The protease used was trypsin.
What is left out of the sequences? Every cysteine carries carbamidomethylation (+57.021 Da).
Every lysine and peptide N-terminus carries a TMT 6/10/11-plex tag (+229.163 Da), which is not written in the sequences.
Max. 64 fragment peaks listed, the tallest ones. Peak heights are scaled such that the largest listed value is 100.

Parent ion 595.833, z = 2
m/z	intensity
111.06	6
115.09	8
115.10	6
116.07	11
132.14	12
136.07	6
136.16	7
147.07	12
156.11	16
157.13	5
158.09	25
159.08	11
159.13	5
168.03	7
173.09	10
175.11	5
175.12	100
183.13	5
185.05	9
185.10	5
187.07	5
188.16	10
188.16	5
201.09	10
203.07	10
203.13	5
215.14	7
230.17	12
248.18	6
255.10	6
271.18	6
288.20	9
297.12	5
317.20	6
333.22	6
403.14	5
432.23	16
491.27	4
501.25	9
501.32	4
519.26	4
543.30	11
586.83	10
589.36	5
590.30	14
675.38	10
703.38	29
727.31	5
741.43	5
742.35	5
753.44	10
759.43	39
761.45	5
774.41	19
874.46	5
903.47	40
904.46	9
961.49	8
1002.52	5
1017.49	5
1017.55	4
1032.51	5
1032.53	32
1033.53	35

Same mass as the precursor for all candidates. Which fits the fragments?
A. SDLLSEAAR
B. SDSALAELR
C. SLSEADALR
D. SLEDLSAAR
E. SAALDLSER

Best fit: B

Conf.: 99%
Fragment assignments: 158.09 [y1-NH3], 159.08 [internal SA], 173.09 [internal AE-CO], 175.12 [y1], 201.09 [internal AE], 230.17 [tag ion], 271.18 [y2-NH3], 288.20 [y2], 317.20 [b1], 432.23 [b2], 491.27 [a3], 501.25 [b3-H2O], 519.26 [b3], 586.83 [parent-H2O^2], 590.30 [b4], 675.38 [a5], 703.38 [b5], 741.43 [y7-H2O], 759.43 [y7], 774.41 [b6], 874.46 [y8], 903.47 [b7]